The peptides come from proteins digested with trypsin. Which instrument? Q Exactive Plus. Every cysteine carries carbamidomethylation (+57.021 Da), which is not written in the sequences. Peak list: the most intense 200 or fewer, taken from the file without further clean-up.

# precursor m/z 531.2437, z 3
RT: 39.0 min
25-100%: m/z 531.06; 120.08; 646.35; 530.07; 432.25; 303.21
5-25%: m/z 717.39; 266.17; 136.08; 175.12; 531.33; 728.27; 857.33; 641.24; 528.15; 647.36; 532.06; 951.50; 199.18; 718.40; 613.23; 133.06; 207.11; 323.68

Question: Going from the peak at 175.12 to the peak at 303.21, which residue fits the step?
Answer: The interval measures 128.09 and matches lysine (K), residue mass 128.09.

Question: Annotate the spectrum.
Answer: {"175.12": "y1 +R", "303.21": "y2 +K", "432.25": "y3 +E", "266.17": "y4++ +V", "646.35": "y5 +D", "323.68": "y5++", "717.39": "y6 +A", "951.50": "y8 +SF", "528.15": "b4", "641.24": "b5 +L", "728.27": "b6 +S", "857.33": "b7-H2O", "120.08": "Imm-F", "647.36": "y5 M+1", "718.40": "y6 M+1"}

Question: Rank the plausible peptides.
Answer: DCDHLSFADVEKR
Posterior probability: 0.99

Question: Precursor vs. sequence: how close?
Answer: Referenced to the computed m/z of 531.2438, the error is -0.2 ppm.

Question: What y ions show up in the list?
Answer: y1, y2, y3, y4, y5, y6 and y8.

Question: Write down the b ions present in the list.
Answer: b4, b5 and b6.

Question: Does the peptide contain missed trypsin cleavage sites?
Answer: 1, C-terminal to K12.